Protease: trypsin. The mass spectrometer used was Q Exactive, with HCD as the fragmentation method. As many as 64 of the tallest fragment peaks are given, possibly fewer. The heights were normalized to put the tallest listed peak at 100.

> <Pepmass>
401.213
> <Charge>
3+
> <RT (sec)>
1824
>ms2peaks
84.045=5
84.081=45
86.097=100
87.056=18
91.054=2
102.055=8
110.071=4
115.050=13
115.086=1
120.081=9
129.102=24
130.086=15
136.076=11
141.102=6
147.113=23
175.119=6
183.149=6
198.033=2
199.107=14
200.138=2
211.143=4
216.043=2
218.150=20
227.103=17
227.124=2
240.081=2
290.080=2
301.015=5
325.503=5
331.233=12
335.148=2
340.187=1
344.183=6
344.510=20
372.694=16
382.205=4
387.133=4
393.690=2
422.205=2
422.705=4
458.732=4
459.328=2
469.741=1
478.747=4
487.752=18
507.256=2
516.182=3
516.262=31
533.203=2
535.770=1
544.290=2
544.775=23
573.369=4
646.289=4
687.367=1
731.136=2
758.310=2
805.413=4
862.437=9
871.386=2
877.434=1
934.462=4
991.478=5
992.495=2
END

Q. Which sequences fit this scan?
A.
1) LPEC[+57.0215]EK[+114.0429]LAK [99%]

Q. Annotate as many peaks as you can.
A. imm(E-H2O) 84.045; imm(K-NH3) 84.081; imm(L/I) 86.097; imm(E) 102.055; y1-H2O 129.102; y1-NH3 130.086; y1 147.113; a2 183.149; y2-H2O 200.138; b2 211.143; y2 218.150; y3 331.233; b3 340.187; internal PEC[+57.0215] 387.133; y8-H2O(2+) 535.770; y8(2+) 544.775; y4 573.369; internal PEC[+57.0215]EK[+114.0429] 758.310; y6 862.437; b6 871.386; y7 991.478

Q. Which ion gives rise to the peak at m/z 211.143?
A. m/z 211.143 represents b2, namely the first 2 residues (LP), charge 1+.

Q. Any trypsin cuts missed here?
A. There are none.

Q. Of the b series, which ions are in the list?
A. b2, b3 and b6.